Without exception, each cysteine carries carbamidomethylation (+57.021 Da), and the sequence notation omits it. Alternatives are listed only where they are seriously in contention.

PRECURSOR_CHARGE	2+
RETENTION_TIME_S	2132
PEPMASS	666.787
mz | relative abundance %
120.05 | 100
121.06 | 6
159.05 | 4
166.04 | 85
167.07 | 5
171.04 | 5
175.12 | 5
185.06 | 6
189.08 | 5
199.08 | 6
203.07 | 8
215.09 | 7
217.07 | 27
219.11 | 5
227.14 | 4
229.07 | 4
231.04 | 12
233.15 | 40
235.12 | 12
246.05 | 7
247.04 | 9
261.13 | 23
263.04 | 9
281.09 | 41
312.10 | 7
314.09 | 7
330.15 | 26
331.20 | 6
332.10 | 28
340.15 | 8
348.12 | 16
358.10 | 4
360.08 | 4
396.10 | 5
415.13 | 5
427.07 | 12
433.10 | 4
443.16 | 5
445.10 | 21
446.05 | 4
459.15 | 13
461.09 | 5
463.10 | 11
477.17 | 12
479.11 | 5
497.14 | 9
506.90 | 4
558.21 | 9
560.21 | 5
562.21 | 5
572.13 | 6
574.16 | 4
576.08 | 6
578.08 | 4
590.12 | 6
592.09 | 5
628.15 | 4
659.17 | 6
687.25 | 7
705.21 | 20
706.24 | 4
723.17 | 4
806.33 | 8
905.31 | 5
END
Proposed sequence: FLSELDMTDDF, 99%
Calculated monoisotopic mass: 1331.5591 Da | Cleavages seen: 8 of 10 | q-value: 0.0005 | Protein: Replication factor C subunit 3 (RfC38, Q7KLW6) | Position in protein: 385-395 | Protein's organism: Drosophila melanogaster | Observed mass: 1331.559 Da
Explained peaks:
- y1, 166.04
- a2, 233.15
- b2, 261.13
- y2-H2O, 263.04
- y2, 281.09
- b3-H2O, 330.15
- b3, 348.12
- y3, 396.10
- b4-H2O, 459.15
- b4, 477.17
- y4-H2O, 479.11
- y4, 497.14
- y5, 628.15
- b6-H2O, 687.25
- b6, 705.21
- b6 13C, 706.24

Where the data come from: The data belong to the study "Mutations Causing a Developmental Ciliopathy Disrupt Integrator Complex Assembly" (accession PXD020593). Species listed for the study: Drosophila melanogaster and Homo sapiens. Proteolysis: trypsin. Mass spectrometer: Orbitrap Fusion. Expect fragment mass errors of up to 0.5 m/z.